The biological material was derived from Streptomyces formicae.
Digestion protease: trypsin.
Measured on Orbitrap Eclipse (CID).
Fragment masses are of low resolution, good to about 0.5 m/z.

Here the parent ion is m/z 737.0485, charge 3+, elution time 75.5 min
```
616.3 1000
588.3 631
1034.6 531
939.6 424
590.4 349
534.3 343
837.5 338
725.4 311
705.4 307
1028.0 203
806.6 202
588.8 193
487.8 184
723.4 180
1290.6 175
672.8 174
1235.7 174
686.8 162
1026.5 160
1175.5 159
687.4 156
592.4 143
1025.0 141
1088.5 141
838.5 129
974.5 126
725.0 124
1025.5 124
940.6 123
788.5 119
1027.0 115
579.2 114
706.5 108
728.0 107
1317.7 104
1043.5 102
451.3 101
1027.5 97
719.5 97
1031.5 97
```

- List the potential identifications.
  (tmtpro)-ISSITLDSGGHNFNTWR
Confidence in the match: 99%

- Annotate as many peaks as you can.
  487.8: y7++; 588.3: y10++; 592.4: b3; 686.8: b11++; 705.4: b4; 706.5: b4 13C; 723.4: y5; 788.5: b5-H2O; 806.6: b5; 837.5: y6; 838.5: y6 13C; 974.5: y7; 1031.5: y8; 1034.6: b7; 1088.5: y9; 1175.5: y10; 1235.7: b10; 1290.6: y11

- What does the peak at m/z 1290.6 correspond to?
  Assignment for m/z 1290.6: y11, i.e. the last 11 residues (DSGGHNFNTWR), charge 1+.

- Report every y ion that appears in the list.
  y5, y6, y7, y8, y9, y10 and y11.